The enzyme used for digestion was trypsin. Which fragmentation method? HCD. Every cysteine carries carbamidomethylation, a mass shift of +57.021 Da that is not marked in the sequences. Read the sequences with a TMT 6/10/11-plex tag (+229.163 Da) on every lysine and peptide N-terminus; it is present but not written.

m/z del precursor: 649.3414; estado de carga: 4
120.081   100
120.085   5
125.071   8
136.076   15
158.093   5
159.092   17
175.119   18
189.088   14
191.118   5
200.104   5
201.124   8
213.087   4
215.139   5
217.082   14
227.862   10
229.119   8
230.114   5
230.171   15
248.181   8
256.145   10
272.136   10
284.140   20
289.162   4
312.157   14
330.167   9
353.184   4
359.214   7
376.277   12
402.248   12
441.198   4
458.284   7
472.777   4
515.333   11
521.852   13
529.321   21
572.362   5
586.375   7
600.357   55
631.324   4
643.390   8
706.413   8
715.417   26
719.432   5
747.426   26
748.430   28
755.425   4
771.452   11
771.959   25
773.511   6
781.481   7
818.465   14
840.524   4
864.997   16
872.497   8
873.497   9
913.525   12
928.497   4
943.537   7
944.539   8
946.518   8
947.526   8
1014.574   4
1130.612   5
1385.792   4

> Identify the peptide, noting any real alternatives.
EVAAFAQFGSDLDAATQQLLNR (prob. 99%)

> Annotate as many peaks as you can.
imm(F) 120.08, y1-NH3 158.09, y1 175.12, internal AQ 200.10, internal DL-CO 201.12, internal DL 229.12, internal TQ 230.11, cleaved tag 230.17, y2-NH3 272.14, y2 289.16, b1 359.21, y3 402.25, b2 458.28, y4 515.33, b3 529.32, a4 572.36, b4 600.36, y5 643.39, a5 719.43, b5 747.43, y6 771.45, b6 818.47, y7 872.50, y8 943.54, y8 13C 944.54, b7 946.52, b7 13C 947.53, y9 1014.57

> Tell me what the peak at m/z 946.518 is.
m/z 946.518 is identified as b7, representing the first 7 residues (EVAAFAQ), charge 1+.